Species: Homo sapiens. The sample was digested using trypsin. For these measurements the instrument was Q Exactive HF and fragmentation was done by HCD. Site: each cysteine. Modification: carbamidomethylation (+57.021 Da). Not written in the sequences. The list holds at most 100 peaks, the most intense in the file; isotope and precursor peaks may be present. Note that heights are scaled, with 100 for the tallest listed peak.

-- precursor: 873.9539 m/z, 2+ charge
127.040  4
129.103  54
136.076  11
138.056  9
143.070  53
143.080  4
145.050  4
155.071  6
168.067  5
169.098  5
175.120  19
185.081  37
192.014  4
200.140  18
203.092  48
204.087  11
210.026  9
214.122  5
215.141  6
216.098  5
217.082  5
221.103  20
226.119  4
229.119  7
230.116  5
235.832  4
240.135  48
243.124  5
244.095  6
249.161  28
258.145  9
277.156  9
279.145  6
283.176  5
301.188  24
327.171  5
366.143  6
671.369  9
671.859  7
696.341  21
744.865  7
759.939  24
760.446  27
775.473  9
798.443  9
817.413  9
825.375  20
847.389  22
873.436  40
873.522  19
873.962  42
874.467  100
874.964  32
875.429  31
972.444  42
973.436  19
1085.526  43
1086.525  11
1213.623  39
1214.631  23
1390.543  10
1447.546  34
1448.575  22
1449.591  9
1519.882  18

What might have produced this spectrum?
{"LYEKKIFEYETQR": "firm, 99%"}

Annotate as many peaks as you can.
136.076 = Imm-Y, 175.120 = y1, 249.161 = a2, 277.156 = b2, 671.369 = y10^2, 696.341 = y5, 775.473 = b6, 817.413 = y12^2, 825.375 = y6, 873.962 = p^2, 972.444 = y7, 1085.526 = y8, 1086.525 = y8 13C, 1213.623 = y9, 1214.631 = y9 13C

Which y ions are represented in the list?
y1, y5, y6, y7, y8, y9, y10 and y12.